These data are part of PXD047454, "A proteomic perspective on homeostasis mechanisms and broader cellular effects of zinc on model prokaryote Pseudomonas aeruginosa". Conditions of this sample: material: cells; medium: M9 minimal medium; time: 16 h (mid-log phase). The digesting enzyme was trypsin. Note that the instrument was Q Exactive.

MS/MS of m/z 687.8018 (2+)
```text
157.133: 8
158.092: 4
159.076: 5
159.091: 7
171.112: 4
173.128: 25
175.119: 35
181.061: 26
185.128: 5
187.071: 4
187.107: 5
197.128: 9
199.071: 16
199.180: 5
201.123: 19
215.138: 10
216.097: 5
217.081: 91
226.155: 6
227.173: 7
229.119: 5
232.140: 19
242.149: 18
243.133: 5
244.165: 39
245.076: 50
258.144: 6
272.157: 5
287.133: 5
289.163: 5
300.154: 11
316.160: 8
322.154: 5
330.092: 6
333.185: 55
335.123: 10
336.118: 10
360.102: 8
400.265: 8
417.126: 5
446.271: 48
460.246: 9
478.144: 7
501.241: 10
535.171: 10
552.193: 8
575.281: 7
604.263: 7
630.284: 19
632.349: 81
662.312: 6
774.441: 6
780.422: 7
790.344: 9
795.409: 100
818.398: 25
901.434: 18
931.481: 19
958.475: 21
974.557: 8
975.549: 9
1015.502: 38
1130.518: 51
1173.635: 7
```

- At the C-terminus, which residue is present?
  R, arginine.

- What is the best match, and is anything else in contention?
  DEDGYYWITGR
Confidence: 99%
Could also be: none in contention

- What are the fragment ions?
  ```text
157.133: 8 n/a
158.092: 4 y1-NH3
159.076: 5 TG internal
159.091: 7 Imm-W
171.112: 4 n/a
173.128: 25 n/a
175.119: 35 y1
181.061: 26 n/a
185.128: 5 n/a
187.071: 4 n/a
187.107: 5 n/a
197.128: 9 IT-H2O internal
199.071: 16 n/a
199.180: 5 n/a
201.123: 19 n/a
215.138: 10 IT internal
216.097: 5 n/a
217.081: 91 a2
226.155: 6 n/a
227.173: 7 n/a
229.119: 5 n/a
232.140: 19 y2
242.149: 18 n/a
243.133: 5 n/a
244.165: 39 n/a
245.076: 50 b2
258.144: 6 n/a
272.157: 5 ITG internal
287.133: 5 n/a
289.163: 5 n/a
300.154: 11 n/a
316.160: 8 y3-NH3
322.154: 5 n/a
330.092: 6 n/a
333.185: 55 y3
335.123: 10 n/a
336.118: 10 DGY internal
360.102: 8 b3
400.265: 8 n/a
417.126: 5 b4
446.271: 48 y4
460.246: 9 n/a
478.144: 7 n/a
501.241: 10 n/a
535.171: 10 n/a
552.193: 8 n/a
575.281: 7 n/a
604.263: 7 n/a
630.284: 19 y10 2+
632.349: 81 y5
662.312: 6 n/a
774.441: 6 n/a
780.422: 7 n/a
790.344: 9 n/a
795.409: 100 y6
818.398: 25 n/a
901.434: 18 n/a
931.481: 19 n/a
958.475: 21 y7
974.557: 8 n/a
975.549: 9 n/a
1015.502: 38 y8
1130.518: 51 y9
1173.635: 7 n/a
```

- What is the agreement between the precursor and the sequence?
  Computed m/z 687.8017, giving +0.2 ppm error.

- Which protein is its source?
  Acetyl-coenzyme A synthetase 1 (acsA1, Q9I558), residues 505 to 515 (shared; other genes: 1).